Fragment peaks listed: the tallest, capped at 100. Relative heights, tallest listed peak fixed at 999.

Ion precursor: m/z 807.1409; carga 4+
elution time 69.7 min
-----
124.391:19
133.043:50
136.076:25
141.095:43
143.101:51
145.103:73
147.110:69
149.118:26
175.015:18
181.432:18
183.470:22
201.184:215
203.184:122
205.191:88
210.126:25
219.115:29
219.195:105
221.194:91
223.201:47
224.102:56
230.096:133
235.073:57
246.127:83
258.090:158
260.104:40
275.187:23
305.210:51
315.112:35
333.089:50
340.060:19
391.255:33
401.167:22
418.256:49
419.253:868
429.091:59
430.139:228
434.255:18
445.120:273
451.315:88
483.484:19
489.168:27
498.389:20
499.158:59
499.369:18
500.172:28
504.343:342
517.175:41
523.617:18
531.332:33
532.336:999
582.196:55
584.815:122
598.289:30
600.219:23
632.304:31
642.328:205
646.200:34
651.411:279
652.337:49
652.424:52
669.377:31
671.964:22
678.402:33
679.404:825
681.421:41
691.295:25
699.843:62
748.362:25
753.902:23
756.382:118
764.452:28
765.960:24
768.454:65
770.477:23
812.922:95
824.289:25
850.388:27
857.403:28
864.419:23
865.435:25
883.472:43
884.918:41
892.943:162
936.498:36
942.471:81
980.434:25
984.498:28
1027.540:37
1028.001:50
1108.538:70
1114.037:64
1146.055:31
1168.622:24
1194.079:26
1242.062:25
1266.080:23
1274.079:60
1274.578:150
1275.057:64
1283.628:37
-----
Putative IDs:
1. (+304.21)-NLFPC(+57.02)GDSM(+15.99)VC(+57.02)IIDDREDVW(+31.99)K(+304.21)	90%
Modified residues: an iTRAQ 8-plex tag on the N-terminus, carbamidomethylation on C5, oxidation on M9, carbamidomethylation on C11, dioxidation on W20 and an iTRAQ 8-plex tag on K21
Precursor mass error: -1.8 ppm
Bond coverage: 16 of 20
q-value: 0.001
Annotation: {"532.336": "b2+", "419.253": "b1+", "679.404": "b3+", "504.343": "a2+", "651.411": "a3+", "430.139": "int PC(+57.02)GD", "642.328": "y7++", "892.943": "y11++", "258.090": "int PC(+57.02)", "1274.578": "y18++ M+1", "230.096": "int PC(+57.02)-CO", "584.815": "y6++", "756.382": "y9++", "812.922": "y10++", "451.315": "y1+", "942.471": "y12++", "1108.538": "b7+", "768.454": "y3+", "699.843": "y8++", "1274.079": "y18++", "235.073": "int SM(+15.99)", "652.424": "a3+ M+1", "305.210": "whole tag", "333.089": "int C(+57.02)GD", "133.043": "imm C(cam)", "883.472": "y4+", "517.175": "int PC(+57.02)GDS", "260.104": "int VC(+57.02)", "1283.628": "y7+", "936.498": "b5+", "315.112": "int PC(+57.02)G", "391.255": "a1+", "669.377": "y2+", "1242.062": "y18-CH4SO++", "1168.622": "y6+"}

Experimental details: The sample was taken from Rattus rattus. The sample: material: INS-1E insulinoma cells; strain: INS-1E. Enzyme: trypsin. These are HCD spectra acquired on LTQ Orbitrap Velos.